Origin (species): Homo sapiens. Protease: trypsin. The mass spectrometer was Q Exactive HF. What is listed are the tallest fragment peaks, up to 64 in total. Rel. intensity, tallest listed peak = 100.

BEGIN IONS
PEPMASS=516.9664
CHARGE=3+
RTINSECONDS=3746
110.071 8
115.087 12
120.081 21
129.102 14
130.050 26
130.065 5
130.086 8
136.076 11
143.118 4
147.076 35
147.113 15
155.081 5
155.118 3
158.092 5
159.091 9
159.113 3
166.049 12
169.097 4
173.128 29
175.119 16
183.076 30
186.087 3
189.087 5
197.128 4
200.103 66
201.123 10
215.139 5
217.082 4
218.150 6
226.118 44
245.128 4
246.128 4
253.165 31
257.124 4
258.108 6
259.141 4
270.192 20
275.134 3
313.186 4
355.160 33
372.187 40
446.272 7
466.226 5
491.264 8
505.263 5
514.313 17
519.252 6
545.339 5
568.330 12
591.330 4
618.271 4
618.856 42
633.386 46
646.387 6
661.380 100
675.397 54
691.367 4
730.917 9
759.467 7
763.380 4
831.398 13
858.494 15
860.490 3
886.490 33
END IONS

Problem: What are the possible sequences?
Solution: AQITGYRLTVGLTR, probability 99%

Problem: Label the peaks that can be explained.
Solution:
immonium Y	136.076
y1-17	158.092
y1	175.119
b2-17	183.076
b2	200.103
y2-17	259.141
b3	313.186
y4	446.272
y5	545.339
y10^2	568.330
y11^2	618.856
y6	646.387
y12^2	675.397
y13-17^2	730.917
y7	759.467
Probably co-isolated: IRPFFPQQ (2+, m/z 516.79): y1 147.076, b2 270.192, y2 275.134, y3 372.187, b4 514.313, y4 519.252, b5 661.380, y6 763.380, b7 886.490